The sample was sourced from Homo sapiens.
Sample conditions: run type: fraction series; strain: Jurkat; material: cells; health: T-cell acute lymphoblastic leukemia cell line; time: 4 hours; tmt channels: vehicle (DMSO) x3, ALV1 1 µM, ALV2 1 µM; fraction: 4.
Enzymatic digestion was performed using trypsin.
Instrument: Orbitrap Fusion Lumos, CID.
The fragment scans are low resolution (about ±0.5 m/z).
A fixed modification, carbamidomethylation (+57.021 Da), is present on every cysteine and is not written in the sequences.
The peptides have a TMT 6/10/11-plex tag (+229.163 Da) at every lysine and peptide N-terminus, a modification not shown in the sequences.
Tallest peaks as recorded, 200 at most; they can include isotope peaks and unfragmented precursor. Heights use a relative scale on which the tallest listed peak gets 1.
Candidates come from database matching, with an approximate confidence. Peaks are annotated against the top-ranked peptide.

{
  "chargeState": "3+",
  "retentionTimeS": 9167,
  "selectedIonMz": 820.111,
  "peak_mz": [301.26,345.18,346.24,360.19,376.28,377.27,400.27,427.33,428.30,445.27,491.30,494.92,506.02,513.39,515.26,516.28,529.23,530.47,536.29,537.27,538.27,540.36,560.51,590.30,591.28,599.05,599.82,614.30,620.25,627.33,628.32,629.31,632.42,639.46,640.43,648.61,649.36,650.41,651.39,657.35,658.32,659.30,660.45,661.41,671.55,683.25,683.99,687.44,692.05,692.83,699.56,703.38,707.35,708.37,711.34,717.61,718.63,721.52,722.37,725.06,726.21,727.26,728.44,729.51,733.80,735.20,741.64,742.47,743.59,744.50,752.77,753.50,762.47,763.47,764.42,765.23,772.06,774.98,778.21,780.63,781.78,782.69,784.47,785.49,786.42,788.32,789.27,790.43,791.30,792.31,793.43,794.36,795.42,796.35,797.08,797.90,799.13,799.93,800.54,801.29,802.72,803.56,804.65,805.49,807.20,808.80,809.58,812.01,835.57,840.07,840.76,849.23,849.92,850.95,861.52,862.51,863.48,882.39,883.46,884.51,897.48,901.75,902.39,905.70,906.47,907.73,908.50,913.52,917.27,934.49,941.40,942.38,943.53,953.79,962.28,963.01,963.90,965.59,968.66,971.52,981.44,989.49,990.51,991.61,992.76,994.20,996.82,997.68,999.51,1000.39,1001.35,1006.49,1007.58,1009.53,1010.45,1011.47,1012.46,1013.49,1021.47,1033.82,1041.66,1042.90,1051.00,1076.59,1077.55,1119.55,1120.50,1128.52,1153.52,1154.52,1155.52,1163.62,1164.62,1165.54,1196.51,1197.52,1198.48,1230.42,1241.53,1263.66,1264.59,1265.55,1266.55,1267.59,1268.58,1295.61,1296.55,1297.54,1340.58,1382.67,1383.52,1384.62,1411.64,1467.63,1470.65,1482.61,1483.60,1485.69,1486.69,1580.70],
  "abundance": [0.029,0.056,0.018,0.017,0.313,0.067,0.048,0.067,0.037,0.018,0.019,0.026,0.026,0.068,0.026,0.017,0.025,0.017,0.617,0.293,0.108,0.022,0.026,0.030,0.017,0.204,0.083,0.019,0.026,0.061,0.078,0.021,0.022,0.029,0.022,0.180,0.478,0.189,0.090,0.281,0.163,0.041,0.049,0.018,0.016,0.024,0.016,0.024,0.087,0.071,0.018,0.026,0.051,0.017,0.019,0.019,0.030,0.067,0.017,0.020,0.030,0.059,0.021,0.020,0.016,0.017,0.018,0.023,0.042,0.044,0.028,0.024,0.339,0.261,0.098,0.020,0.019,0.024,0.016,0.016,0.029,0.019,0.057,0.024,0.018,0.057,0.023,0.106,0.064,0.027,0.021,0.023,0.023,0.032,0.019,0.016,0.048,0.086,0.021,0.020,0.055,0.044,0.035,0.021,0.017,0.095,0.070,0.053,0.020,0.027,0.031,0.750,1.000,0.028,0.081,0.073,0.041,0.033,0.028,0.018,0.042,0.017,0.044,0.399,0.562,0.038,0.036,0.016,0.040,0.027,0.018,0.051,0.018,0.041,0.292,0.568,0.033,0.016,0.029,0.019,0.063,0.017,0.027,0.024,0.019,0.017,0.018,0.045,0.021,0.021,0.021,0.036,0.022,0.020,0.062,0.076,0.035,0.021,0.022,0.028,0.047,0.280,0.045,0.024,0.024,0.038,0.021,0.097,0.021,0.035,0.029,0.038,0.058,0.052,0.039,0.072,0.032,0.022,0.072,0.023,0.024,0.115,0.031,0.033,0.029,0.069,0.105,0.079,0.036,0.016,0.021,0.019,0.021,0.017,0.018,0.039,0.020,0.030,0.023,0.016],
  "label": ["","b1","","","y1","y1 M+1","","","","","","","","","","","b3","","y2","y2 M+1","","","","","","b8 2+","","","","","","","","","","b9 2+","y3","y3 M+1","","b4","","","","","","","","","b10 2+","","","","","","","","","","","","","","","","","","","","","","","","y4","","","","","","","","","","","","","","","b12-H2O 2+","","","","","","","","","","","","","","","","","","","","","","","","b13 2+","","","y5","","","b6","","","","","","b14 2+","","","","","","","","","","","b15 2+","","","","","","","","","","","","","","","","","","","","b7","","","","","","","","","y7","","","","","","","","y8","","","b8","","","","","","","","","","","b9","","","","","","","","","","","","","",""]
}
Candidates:
1. DPSQPQQWVSSQVLLCK, secure
Mods: only the fixed ones
Theoretical neutral mass: 2457.3092 Da
Share of listed intensity explained: 37%
Bonds covered: 13 of 16
Protein match: Transmembrane protein 201 (TMEM201, Q5SNT2)
Protein positions: 106-122
Species: Homo sapiens
Measured neutral mass: 2457.311 Da